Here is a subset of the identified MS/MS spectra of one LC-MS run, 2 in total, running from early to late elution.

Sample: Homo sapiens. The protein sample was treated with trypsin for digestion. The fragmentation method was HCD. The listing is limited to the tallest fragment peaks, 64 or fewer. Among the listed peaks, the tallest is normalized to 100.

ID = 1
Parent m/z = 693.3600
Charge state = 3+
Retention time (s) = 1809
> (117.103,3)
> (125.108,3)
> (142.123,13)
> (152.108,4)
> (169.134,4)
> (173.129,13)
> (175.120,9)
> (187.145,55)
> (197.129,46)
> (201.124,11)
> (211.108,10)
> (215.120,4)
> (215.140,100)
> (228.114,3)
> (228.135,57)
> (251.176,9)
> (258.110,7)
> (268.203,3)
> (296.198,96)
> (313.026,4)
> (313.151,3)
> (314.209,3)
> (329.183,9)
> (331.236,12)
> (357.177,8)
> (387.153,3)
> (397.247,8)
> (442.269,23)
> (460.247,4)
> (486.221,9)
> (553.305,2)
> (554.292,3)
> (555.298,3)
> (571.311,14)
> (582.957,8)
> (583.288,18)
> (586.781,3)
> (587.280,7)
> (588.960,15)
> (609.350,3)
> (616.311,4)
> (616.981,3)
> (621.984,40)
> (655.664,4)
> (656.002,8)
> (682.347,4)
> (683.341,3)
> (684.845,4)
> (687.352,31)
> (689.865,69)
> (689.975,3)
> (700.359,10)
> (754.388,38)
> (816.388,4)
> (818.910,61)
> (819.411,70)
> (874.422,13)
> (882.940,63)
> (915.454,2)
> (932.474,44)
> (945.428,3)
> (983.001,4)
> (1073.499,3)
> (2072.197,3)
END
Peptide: LTVQEEPATTNREPSHIR
P(correct): 99%
Close rivals: none close
Error: +1.4 ppm; Share of listed intensity explained: 83%; Bonds covered: 9 of 17; Source protein: Glutathione S-transferase C-terminal domain-containing protein (GSTCD, Q8NEC7); Measured neutral mass: 2077.058 Da
Marked peaks: 173.13 -> int TV-28; 175.12 -> y1; 187.15 -> a2; 197.13 -> b2-18; 201.12 -> int TV; 215.14 -> b2; 228.14 -> int VQ; 258.11 -> int QE; 296.20 -> b3-18; 314.21 -> b3; 329.18 -> int TVQ; 357.18 -> int VQE; 387.15 -> int QEE; 442.27 -> b4; 486.22 -> int VQEE; 553.31 -> b5-18; 555.30 -> y9^2+; 571.31 -> b5; 588.96 -> y15^3+; 609.35 -> y5; 621.98 -> y16^3+; 655.66 -> y17^3+; 656.00 -> y17^3+ M+1; 682.35 -> b6-18; 689.87 -> y12^2+; 700.36 -> b6; 754.39 -> y13^2+; 818.91 -> y14^2+; 819.41 -> y14^2+ M+1; 874.42 -> y15-17^2+; 882.94 -> y15^2+; 932.47 -> y16^2+; 983.00 -> y17^2+

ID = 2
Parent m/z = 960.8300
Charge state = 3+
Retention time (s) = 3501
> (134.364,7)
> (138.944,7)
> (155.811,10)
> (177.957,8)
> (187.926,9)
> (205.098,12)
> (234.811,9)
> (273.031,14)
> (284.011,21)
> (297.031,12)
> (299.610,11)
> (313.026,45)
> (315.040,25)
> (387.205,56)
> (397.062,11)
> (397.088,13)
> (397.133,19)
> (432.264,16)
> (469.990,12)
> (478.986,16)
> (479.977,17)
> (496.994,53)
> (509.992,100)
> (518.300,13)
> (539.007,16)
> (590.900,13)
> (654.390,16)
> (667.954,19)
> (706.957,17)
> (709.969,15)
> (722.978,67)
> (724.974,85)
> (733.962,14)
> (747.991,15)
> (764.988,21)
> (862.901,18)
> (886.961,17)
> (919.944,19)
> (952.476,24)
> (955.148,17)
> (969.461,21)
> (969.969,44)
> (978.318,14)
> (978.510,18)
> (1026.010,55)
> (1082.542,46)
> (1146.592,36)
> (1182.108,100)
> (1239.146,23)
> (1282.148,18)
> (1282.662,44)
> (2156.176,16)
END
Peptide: FGLSIAQLIDVDEKNQMMTTNVWVK
P(correct): 90%
Close rivals: none close
Error: +4.2 ppm; Share of listed intensity explained: 34%; Bonds covered: 9 of 24; Source protein: Neuronal acetylcholine receptor subunit alpha-4 (CHRNA4, P43681); Measured neutral mass: 2879.468 Da
Marked peaks: 205.10 -> b2; 387.21 -> b4-18; 432.26 -> y3; 518.30 -> b5; 955.15 -> precursor-17^3+; 969.46 -> y16^2+; 969.97 -> y16^2+ M+1; 978.51 -> y8; 1026.01 -> y17^2+; 1082.54 -> y18^2+; 1146.59 -> y19^2+; 1182.11 -> y20^2+; 1282.15 -> y22^2+